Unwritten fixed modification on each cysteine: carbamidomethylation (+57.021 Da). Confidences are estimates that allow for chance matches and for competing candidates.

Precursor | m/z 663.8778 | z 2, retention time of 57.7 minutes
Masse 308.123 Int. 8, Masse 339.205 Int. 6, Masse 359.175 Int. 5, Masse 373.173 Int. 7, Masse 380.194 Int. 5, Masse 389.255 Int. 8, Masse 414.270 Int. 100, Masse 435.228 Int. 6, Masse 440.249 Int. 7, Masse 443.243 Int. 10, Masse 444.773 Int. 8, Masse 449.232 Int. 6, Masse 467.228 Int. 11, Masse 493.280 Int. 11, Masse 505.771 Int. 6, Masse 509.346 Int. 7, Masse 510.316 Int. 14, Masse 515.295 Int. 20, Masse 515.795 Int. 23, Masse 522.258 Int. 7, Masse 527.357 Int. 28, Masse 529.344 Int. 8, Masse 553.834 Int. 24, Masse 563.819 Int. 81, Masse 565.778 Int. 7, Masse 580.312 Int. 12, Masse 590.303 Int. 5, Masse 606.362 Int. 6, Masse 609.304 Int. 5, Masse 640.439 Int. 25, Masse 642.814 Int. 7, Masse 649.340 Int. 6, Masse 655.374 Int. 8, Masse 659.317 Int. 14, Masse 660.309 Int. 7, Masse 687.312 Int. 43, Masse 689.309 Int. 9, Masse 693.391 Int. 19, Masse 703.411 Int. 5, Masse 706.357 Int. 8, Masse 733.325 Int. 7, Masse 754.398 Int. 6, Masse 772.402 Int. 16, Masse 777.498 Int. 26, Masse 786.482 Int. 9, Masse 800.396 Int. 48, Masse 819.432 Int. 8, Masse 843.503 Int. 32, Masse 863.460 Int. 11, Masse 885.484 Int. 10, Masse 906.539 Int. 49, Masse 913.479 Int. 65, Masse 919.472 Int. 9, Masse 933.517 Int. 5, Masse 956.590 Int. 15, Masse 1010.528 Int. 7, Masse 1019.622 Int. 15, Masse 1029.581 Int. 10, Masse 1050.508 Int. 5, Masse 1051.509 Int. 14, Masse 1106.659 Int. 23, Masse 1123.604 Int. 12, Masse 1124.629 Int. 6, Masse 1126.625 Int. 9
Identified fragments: y4 at 414.270, y5 at 527.357, y6 at 640.439, y7 at 777.498, y7²⁺ at 389.255, y8 at 906.539, y9 at 1019.622, y9²⁺ at 510.316, y10 at 1106.659, y10²⁺ at 553.834, b3 at 308.123, b6 at 687.312, b7 at 800.396, b8 at 913.479, b9 at 1010.528, b9²⁺ at 505.771, b10 at 1123.604, y8-H2O²⁺ at 444.773, a6 at 659.317, a7 at 772.402, a8 at 885.484, internal IEH at 380.194, internal SIEH at 467.228, internal IEHI at 493.280
Proposed peptide: GYSIEHILPIGK - almost certain, 99%
Molecular formula: C62H99N15O17
Calculated mass: 1325.7343 Da
Precursor error: +5.1 ppm
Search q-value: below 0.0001

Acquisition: The sample was obtained from Adineta vaga. Recorded for this sample: material: whole animal soluble protein extract. Protease for the digest: trypsin. Instrument of acquisition: timsTOF Pro.